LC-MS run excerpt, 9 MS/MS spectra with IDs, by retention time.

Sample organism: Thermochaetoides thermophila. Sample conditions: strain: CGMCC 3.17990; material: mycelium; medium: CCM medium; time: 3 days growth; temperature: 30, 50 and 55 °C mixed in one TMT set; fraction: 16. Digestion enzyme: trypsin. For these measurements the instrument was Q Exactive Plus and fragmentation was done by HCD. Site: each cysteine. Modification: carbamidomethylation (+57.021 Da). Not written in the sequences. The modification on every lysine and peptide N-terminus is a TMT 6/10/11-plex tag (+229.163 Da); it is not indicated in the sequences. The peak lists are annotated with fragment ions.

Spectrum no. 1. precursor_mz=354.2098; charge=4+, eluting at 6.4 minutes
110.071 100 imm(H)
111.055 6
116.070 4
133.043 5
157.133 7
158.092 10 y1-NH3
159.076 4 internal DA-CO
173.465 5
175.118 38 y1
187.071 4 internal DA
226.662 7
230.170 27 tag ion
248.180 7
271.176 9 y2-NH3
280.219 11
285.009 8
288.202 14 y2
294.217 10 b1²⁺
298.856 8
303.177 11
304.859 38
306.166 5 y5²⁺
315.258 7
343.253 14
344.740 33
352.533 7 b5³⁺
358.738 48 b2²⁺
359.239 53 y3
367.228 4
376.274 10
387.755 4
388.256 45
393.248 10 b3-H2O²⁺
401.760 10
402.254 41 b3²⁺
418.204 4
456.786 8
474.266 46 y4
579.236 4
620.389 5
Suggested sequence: KESHDALR (firm, 99%)
Modifications: only the fixed ones; Precursor error: -2.9 ppm; Share of listed intensity explained: 62%; Precursor neutral mass: 1412.810 Da

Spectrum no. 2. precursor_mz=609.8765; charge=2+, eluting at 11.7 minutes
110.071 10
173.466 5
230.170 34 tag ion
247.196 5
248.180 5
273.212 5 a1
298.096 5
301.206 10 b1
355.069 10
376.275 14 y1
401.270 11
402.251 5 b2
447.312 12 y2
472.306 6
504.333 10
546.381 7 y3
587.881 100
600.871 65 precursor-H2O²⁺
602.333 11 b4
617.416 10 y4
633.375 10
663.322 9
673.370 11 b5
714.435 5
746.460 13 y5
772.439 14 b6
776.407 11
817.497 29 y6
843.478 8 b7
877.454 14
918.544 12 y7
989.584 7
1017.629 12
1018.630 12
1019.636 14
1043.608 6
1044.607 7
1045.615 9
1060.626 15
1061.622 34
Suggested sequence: ATAEAVAK (firm, 99%)
Modifications: only the fixed ones; Precursor error: -0.1 ppm; Share of listed intensity explained: 44%; Precursor neutral mass: 1217.738 Da

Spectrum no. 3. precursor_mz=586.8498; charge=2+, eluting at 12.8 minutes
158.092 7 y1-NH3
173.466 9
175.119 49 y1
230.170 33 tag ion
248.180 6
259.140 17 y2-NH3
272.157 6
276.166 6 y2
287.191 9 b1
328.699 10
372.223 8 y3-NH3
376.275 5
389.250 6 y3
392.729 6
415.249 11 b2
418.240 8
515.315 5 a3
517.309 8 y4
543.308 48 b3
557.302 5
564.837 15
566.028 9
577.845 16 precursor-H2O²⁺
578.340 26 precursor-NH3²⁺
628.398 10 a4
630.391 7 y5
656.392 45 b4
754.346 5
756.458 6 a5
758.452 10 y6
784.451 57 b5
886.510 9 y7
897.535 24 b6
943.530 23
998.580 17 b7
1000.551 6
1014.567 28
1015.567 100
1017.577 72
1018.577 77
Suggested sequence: GQQIQLTR (firm, 99%)
Modifications: only the fixed ones; Precursor error: -2.2 ppm; Share of listed intensity explained: 53%; Precursor neutral mass: 1171.685 Da

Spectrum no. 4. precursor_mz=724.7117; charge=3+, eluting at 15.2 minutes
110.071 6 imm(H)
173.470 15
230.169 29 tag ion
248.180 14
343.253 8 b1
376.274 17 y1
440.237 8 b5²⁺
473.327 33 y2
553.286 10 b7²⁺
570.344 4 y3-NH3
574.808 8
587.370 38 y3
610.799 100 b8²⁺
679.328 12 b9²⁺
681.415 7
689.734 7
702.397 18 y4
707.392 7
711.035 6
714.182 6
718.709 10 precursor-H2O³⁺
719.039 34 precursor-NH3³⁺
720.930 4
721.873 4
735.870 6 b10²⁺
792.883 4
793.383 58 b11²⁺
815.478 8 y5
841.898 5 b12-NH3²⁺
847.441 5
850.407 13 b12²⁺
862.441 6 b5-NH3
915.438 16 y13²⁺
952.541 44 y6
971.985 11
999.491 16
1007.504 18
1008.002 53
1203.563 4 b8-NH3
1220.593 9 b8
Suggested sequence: LGCYRPEDHIDNPK (firm, 99%)
Modifications: only the fixed ones; Precursor error: -3.1 ppm; Share of listed intensity explained: 73%; Precursor neutral mass: 2171.113 Da

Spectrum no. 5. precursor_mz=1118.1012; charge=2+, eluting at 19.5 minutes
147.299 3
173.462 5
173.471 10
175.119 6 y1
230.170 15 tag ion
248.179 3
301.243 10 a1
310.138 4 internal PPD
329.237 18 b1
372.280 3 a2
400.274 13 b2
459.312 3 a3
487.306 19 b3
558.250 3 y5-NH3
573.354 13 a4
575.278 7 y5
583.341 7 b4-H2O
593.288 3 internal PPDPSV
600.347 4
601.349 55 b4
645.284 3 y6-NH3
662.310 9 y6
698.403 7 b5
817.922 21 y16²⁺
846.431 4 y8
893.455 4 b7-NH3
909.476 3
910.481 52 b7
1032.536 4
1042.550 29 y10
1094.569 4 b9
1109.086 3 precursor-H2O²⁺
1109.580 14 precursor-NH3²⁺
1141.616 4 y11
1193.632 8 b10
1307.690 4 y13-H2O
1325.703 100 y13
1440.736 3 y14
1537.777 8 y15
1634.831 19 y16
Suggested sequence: VASNPPDPSVPVAISPSSER (good, 90%)
Modifications: only the fixed ones; Precursor error: +5.9 ppm; Share of listed intensity explained: 94%; Precursor neutral mass: 2234.188 Da

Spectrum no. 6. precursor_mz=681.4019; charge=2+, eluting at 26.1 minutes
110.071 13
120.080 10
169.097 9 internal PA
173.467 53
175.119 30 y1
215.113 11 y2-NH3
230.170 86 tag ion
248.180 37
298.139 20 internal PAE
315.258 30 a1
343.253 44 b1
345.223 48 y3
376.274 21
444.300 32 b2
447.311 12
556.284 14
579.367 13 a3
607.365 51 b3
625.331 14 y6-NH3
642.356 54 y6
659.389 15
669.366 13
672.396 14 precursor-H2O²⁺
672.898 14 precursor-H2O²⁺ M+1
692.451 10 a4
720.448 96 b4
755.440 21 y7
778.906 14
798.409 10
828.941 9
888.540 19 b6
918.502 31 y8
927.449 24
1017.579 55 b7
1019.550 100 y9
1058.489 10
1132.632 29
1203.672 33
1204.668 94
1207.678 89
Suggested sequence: LTYLPAEIGR (firm, 99%)
Modifications: only the fixed ones; Precursor error: -1.8 ppm; Share of listed intensity explained: 62%; Precursor neutral mass: 1360.789 Da

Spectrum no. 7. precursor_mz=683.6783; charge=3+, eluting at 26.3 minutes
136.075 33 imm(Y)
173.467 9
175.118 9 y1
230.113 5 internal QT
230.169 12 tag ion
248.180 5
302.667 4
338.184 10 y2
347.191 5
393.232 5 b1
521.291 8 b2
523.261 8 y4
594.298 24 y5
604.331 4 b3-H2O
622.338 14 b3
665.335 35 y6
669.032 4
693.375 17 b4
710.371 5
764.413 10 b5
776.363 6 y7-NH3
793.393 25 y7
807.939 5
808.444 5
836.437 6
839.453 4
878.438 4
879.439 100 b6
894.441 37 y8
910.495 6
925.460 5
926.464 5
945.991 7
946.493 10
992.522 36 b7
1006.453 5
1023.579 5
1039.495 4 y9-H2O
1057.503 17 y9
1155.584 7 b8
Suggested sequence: YQTAADLYTQAANAYR (firm, 99%)
Modifications: only the fixed ones; Precursor error: -1.7 ppm; Share of listed intensity explained: 81%; Precursor neutral mass: 2048.013 Da

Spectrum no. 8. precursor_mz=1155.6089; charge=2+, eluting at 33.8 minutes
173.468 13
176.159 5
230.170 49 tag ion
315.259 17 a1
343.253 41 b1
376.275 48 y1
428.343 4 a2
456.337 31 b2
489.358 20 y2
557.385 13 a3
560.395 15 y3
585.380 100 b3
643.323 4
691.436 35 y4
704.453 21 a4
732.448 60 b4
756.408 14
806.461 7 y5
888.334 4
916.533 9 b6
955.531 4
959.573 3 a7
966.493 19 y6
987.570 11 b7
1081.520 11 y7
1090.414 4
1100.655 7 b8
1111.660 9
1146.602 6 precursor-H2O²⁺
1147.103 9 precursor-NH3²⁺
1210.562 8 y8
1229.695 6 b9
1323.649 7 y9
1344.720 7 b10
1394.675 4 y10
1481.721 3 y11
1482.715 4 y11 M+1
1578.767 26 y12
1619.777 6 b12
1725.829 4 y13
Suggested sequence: LLEFPSALEDCDMAIK (firm, 99%)
Modifications: only the fixed ones; Precursor error: -0.9 ppm; Share of listed intensity explained: 92%; Precursor neutral mass: 2309.203 Da

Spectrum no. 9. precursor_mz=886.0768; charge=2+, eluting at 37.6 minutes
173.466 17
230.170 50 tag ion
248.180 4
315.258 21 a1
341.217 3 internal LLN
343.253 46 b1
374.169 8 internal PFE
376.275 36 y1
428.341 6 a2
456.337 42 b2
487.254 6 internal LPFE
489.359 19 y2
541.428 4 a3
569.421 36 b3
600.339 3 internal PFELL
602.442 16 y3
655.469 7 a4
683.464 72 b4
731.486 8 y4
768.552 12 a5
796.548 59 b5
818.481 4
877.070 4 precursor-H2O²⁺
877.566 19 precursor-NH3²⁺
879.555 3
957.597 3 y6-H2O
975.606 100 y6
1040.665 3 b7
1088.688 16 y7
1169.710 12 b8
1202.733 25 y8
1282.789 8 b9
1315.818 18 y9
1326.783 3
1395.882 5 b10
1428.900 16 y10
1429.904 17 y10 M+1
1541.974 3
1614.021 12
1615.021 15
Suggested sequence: ILLNLPFELLK (firm, 99%)
Modifications: only the fixed ones; Precursor error: -1.9 ppm; Share of listed intensity explained: 92%; Precursor neutral mass: 1770.139 Da